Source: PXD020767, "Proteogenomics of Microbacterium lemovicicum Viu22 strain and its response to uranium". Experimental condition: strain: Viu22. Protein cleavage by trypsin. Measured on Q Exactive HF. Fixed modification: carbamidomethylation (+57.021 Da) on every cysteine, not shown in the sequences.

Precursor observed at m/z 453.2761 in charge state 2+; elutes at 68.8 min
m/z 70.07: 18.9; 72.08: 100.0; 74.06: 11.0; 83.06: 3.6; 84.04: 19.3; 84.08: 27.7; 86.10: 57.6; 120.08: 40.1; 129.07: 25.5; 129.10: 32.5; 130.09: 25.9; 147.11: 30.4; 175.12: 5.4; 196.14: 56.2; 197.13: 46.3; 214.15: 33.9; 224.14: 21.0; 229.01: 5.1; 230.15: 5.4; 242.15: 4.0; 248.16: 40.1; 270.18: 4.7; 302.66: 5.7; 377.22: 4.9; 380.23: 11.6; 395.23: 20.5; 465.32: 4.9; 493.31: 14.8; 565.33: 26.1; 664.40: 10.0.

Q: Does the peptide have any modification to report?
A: No, none to report.

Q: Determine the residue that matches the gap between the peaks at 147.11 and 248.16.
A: The gap equals 101.05 and corresponds to threonine (T), which has a residue mass of 101.05.

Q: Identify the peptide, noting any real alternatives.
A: QIVGLFTK, 0.99

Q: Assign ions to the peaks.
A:
72.08: Imm-V
86.10: Imm-L/I
248.16: y2
120.08: Imm-F
214.15: a2
129.10: y1-H2O
147.11: y1
84.08: Imm-K-NH3
565.33: y5
130.09: y1-NH3
224.14: b2-H2O
395.23: y3
84.04: Imm-Q-NH3
493.31: b5-H2O
380.23: b4-H2O
74.06: Imm-T
664.40: y6
230.15: y2-H2O
377.22: y3-H2O
270.18: int(IVG)
242.15: b2

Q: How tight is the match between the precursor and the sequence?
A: The m/z calculates to 453.2764, so the error is -0.6 ppm.

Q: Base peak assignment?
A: The peak at m/z 72.08 belongs to Imm-V, i.e. the immonium ion of valine.

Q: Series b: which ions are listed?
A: b2.